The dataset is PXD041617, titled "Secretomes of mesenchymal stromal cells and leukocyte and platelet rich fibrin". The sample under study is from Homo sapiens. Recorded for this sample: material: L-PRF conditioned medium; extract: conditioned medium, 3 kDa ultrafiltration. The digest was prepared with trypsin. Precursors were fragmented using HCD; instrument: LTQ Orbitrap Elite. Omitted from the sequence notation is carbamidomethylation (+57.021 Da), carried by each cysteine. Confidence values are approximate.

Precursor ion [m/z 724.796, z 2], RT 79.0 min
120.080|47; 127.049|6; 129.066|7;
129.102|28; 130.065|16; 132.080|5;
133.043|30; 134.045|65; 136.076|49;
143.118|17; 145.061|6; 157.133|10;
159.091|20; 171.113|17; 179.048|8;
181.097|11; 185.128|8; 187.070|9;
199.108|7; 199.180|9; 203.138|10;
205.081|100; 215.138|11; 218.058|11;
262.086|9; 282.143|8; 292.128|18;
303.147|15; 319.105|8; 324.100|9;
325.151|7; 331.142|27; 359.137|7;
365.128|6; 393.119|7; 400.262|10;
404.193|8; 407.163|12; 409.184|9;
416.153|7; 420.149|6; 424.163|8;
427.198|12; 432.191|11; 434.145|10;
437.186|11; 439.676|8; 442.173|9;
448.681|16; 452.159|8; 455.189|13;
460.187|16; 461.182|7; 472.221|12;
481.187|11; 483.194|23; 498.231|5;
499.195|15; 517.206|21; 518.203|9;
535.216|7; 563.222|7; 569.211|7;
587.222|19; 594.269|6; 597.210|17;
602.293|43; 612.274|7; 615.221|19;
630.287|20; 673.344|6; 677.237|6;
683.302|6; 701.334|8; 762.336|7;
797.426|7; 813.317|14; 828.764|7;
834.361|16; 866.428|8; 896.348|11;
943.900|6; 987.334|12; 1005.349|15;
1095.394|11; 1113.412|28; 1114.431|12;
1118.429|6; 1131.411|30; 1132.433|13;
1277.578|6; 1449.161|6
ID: FGSYCPTTCGIAD
Est. probability: 0.99
Modifications: only the fixed ones
Bonds covered: 8 of 12
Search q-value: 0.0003
Organism: Homo sapiens
Precursor neutral mass: 1447.577 Da
Cleavage: one end was not made by the enzyme
Residues the ladder does not order: F1-S3, P6-T7, C9-G10
Peak annotations:
m/z 134.05: y1 +D
m/z 205.08: y2 +A
m/z 535.22: y5 +CGI
m/z 834.36: y8 +PTT
m/z 292.13: b3 +FGS
m/z 455.19: b4 +Y
m/z 615.22: b5 +C
m/z 813.32: b7 +PT
m/z 1131.41: b10 +TCG
m/z 187.07: y2-18
m/z 517.21: y5-18
m/z 437.19: b4-18
m/z 597.21: b5-18
m/z 896.35: b8-18
m/z 1113.41: b10-18
m/z 427.20: a4
m/z 587.22: a5
m/z 319.11: internal-TCG
m/z 331.14: internal-CGI
m/z 359.14: internal-CPT
m/z 420.15: internal-TTCG
m/z 432.19: internal-TCGI
m/z 630.29: internal-PTTCGI
m/z 120.08: imm F
m/z 133.04: imm C(cam)
m/z 136.08: imm Y